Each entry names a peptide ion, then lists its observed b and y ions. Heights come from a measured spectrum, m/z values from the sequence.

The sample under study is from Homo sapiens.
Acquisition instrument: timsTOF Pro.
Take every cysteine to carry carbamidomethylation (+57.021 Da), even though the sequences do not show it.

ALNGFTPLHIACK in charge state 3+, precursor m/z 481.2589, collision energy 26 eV
419.734 100.0 <y(7)++>
491.265 86.7 <y(4)+>
543.792 94.4 <y(9)++>
572.303 90.0 <y(10)++>
628.324 63.3 <y(5)+>
741.408 53.3 <y(6)+>
838.460 91.1 <y(7)+>
939.508 95.6 <y(8)+>

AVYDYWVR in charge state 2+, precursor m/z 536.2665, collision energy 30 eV
274.187 28.9 <y(2)+>
449.203 24.8 <b(4)+>
460.267 29.9 <y(3)+>
623.330 62.3 <y(4)+>
738.357 100.0 <y(5)+>
901.420 52.2 <y(6)+>
1000.489 4.4 <y(7)+>

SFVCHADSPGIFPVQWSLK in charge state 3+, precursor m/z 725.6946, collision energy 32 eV
235.108 9.5 <b(2)+>
429.248 100.0 <y(7)++>
501.211 38.0 <b(9)++>
502.782 42.6 <y(8)++>
529.722 41.9 <b(10)++>
533.308 12.0 <y(4)+>
586.264 40.8 <b(11)++>
631.266 31.0 <b(5)+>
636.361 21.5 <y(11)++>
659.798 46.8 <b(12)++>
661.367 60.9 <y(5)+>
679.877 5.3 <y(12)++>
702.303 20.4 <b(6)+>
760.435 25.0 <y(6)+>
817.330 25.0 <b(7)+>
857.488 92.6 <y(7)+>
904.362 29.9 <b(8)+>
1001.415 22.2 <b(9)+>
1004.556 46.1 <y(8)+>
1058.436 33.8 <b(10)+>
1171.520 24.3 <b(11)+>
1174.662 19.4 <y(10)+>
1318.589 24.6 <b(12)+>

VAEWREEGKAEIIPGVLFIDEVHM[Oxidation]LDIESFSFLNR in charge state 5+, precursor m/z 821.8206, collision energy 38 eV
402.246 66.9 <y(3)+>
486.235 53.5 <b(4)+>
543.272 46.5 <b(9)++>
549.314 65.0 <y(4)+>
636.346 49.0 <y(5)+>
643.312 100.0 <b(11)++>
699.854 49.7 <b(12)++>
783.415 54.8 <y(6)+>
812.893 59.9 <y(13)++>
833.433 68.2 <b(15)++>
870.447 56.1 <y(7)+>
882.968 77.1 <b(16)++>
999.489 28.0 <y(8)+>
1171.080 21.7 <y(19)++>
1285.617 39.5 <b(11)+>

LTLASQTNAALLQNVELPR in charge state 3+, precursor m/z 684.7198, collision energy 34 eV
272.172 76.7 <y(2)+>
385.256 100.0 <y(3)+>
399.260 72.4 <b(4)+>
514.298 56.1 <y(4)+>
613.367 60.4 <y(5)+>
614.351 35.4 <b(6)+>
669.380 75.9 <y(12)++>
715.398 46.6 <b(7)+>
727.410 50.0 <y(6)+>
829.441 60.4 <b(8)+>
855.468 47.4 <y(7)+>
900.479 57.8 <b(9)+>
968.552 80.2 <y(8)+>
971.516 50.9 <b(10)+>
1081.636 85.4 <y(9)+>
1084.600 26.7 <b(11)+>

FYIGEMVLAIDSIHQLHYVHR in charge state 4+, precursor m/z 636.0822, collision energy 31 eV
574.310 29.3 <y(4)+>
610.287 39.1 <b(5)+>
645.347 100.0 <y(10)++>
702.860 86.5 <y(11)++>
711.369 43.6 <y(5)+>
741.328 33.8 <b(6)+>
759.402 56.4 <y(12)++>
795.405 21.8 <b(14)++>
840.396 25.6 <b(7)+>
851.463 52.6 <y(14)++>
900.997 71.4 <y(15)++>
952.511 35.3 <y(7)+>
1024.517 62.4 <b(9)+>
1089.570 30.8 <y(8)+>